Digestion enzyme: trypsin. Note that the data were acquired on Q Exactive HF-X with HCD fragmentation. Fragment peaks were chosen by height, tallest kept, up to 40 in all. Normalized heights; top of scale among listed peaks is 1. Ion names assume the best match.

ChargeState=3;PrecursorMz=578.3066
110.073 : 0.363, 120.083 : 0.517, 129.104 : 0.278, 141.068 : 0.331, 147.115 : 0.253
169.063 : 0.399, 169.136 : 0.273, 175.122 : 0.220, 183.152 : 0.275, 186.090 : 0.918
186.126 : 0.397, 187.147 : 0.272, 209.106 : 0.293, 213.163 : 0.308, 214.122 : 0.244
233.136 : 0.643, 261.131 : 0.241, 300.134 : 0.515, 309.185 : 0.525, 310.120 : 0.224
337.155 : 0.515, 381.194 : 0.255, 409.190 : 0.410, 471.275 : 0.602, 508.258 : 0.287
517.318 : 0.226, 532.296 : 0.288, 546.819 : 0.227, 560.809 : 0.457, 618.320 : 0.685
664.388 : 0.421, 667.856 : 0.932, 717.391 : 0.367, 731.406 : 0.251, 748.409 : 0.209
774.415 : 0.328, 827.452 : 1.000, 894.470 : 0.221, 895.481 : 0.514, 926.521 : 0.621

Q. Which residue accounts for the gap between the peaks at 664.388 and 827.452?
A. The residue matching the gap of 163.064 is tyrosine (Y), residue mass 163.063.

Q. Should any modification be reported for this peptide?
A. No, none.

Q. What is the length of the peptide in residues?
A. It has 15 residues.

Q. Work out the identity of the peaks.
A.
175.12,y1 +R
517.32,y4 +QLT
664.39,y5 +F
827.45,y6 +Y
926.52,y7 +V
532.30,y8++ +H
560.81,y9++ +G
618.32,y10++ +D
667.86,y11++ +V
717.39,y12++ +V
774.42,y13++ +N
186.09,b2 +AN
300.13,b3 +N
186.13,y3-H2O++
169.06,b2-NH3
381.19,b4-H2O
214.12,NV internal
310.12,DGH internal
409.19,VDGH internal
110.07,H immonium
120.08,F immonium

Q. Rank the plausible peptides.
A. ANNVVDGHVYFQLTR
Match probability: 99%

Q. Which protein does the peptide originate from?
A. D-alanine aminotransferase (dat, A0A1D2L7U6, Brochothrix thermosphacta), residues 79 to 93.

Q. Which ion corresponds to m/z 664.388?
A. The peak at m/z 664.388 is y5: the last 5 residues (FQLTR), charge 1+.

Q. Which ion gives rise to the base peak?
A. The peak at m/z 827.452 belongs to y6, i.e. the last 6 residues (YFQLTR), charge 1+.